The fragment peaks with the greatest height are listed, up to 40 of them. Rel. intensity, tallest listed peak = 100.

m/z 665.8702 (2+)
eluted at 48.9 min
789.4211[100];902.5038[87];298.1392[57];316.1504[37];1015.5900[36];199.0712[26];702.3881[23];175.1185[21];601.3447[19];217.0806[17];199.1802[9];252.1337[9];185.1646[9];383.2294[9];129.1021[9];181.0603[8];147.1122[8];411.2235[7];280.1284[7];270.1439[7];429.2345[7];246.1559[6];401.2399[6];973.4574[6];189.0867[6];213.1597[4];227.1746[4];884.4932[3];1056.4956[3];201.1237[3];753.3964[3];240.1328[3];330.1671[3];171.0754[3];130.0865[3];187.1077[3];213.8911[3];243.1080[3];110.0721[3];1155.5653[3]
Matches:
#1 ESVIISTGNAIAR 99%
Molecular formula: C56H99N17O20
Bond coverage: 8 of 12
From protein: Acetyl-coenzyme A carboxylase carboxyl transferase subunit alpha (accA, N0BGC8)
Position in protein: 315-327
Measured neutral mass: 1329.726 Da
Peaks accounted for: 175.1185 [y1] | 246.1559 [y2] | 601.3447 [y6] | 702.3881 [y7] | 789.4211 [y8] | 902.5038 [y9] | 1015.5900 [y10] | 217.0806 [b2] | 316.1504 [b3] | 429.2345 [b4] | 884.4932 [y9-H2O] | 199.0712 [b2-H2O] | 298.1392 [b3-H2O] | 411.2235 [b4-H2O] | 189.0867 [a2] | 401.2399 [a4] | 185.1646 [internal-VI-CO] | 187.1077 [internal-SV] | 199.1802 [internal-II-CO] | 201.1237 [internal-IS] | 213.1597 [internal-VI] | 227.1746 [internal-II] | 243.1080 [internal-GNA]

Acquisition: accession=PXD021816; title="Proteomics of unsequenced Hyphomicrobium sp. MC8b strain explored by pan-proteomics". Taxonomy: Hyphomicrobium sp. MC8b. Sample conditions: strain: MC8b; material: cells; medium: mineral minimal medium; time: exponential phase; genome: PRJEB40967. Cleaved with trypsin. Tandem mass spectra were obtained on Q Exactive HF.